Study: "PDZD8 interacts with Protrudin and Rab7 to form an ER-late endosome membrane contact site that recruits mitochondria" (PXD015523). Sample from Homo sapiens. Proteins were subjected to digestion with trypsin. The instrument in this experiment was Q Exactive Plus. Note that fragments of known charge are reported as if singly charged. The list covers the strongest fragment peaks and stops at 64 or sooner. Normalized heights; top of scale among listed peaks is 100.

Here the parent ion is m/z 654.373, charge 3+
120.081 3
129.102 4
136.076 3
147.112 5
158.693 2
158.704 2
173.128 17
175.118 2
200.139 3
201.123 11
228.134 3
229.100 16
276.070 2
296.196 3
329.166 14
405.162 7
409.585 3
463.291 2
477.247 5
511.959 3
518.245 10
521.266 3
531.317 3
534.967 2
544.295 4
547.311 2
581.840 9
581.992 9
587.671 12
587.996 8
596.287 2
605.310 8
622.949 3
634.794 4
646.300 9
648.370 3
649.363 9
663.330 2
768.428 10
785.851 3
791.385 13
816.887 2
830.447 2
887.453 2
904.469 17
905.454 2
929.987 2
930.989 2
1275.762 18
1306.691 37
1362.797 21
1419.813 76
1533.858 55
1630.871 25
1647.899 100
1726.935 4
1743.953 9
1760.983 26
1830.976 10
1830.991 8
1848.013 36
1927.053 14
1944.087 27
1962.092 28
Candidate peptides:
1) LSLNNGSITHLVIRPNGR | 0.99
Chemical formula: C84H145N29O25 | Calculated mass: 1960.0966 Da | Cleavages seen: 9 of 17 | Protein: Serine/threonine-protein phosphatase PGAM5, mitochondrial (PGAM5, Q96HS1) | Residues: 252-269 | Taxon: Homo sapiens
Interpreted peaks:
173.128,a2
175.118,y1
200.139,internal LN-CO
201.123,b2
228.134,internal LN
296.196,b3-H2O
531.317,y9²⁺
581.840,y10²⁺
648.370,parent-H2O³⁺
1275.762,y11
1419.813,y13
1533.858,y14
1630.871,y15-NH3
1647.899,y15
1743.953,y16-NH3
1760.983,y16
1830.991,y17-NH3
1848.013,y17